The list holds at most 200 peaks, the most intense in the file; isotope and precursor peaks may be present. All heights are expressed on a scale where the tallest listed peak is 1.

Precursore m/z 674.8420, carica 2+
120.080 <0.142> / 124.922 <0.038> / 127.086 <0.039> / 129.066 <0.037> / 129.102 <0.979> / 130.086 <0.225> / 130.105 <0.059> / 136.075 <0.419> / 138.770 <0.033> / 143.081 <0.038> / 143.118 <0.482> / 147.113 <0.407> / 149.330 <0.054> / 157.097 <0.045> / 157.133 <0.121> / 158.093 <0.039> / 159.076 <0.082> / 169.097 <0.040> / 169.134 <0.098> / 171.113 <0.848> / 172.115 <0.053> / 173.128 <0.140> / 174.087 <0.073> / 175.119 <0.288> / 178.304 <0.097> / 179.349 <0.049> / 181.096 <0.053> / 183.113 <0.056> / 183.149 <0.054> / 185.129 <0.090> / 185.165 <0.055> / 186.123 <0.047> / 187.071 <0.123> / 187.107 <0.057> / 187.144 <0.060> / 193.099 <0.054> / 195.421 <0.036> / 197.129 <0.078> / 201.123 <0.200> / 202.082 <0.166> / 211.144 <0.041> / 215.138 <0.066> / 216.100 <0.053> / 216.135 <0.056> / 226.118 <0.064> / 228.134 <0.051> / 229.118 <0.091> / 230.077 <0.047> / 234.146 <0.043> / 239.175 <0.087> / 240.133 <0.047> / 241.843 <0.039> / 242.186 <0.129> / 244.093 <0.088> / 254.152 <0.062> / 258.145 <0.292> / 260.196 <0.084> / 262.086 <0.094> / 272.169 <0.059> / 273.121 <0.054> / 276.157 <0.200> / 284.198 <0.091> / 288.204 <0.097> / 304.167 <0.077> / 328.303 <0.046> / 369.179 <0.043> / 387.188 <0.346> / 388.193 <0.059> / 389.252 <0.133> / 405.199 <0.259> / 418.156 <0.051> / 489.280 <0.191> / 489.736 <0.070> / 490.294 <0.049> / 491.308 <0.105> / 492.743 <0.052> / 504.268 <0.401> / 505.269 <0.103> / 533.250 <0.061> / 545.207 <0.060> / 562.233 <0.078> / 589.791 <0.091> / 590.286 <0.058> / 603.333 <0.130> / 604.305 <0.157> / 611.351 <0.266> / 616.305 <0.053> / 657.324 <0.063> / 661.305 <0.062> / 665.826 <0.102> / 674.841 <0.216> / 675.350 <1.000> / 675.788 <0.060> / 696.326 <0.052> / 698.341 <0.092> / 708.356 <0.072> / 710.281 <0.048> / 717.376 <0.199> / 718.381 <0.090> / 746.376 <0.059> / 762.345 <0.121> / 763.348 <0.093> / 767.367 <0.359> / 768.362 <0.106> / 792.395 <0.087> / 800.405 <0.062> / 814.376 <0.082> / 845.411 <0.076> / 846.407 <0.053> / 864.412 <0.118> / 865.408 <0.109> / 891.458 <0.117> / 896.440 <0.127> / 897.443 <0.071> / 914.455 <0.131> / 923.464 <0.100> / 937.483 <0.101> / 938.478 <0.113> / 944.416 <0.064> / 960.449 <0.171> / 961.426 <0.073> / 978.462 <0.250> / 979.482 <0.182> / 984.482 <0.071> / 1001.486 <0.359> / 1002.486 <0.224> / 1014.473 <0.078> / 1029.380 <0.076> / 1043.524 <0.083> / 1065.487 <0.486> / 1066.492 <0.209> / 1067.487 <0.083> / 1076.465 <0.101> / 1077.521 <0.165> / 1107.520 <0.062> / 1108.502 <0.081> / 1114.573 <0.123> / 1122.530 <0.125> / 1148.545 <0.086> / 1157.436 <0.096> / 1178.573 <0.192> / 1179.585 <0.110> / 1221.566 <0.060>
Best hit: VALSNM[+15.9949]NVVEEK
Match confidence: high
Mods: oxidation on M6 | Share of listed intensity explained: 46% | Bonds covered: 10 of 11 | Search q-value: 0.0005 | Observed mass: 1347.669 Da
Peak assignments:
129.102: y1-H2O
171.113: b2
1065.487: y9
143.118: a2
147.113: y1
504.268: y4
1001.486: y9-CH4SO
387.188: y3-H2O
258.145: y2-H2O
405.199: y3
978.462: y8
130.086: y1-NH3
1002.486: y9-CH4SO isotope
674.841: prec++
1066.492: y9 isotope
276.157: y2
717.376: y6
1178.573: y10
960.449: y8-H2O
914.455: y8-CH4SO
603.333: y5
1114.573: y10-CH4SO
864.412: y7
1179.585: y10 isotope
865.408: y7 isotope
505.269: y4 isotope
665.826: prec-H2O++
284.198: b3
589.791: y10++
718.381: y6 isotope
1067.487: y9 2nd isotope
845.411: b8
961.426: y8-NH3
489.736: y8++
533.250: y9++
388.193: y3-H2O isotope
130.105: y1-H2O isotope
846.407: b8 isotope
172.115: b2 isotope
616.305: y11-H2O++

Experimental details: Protease: trypsin. Instrument used: Orbitrap Fusion Lumos.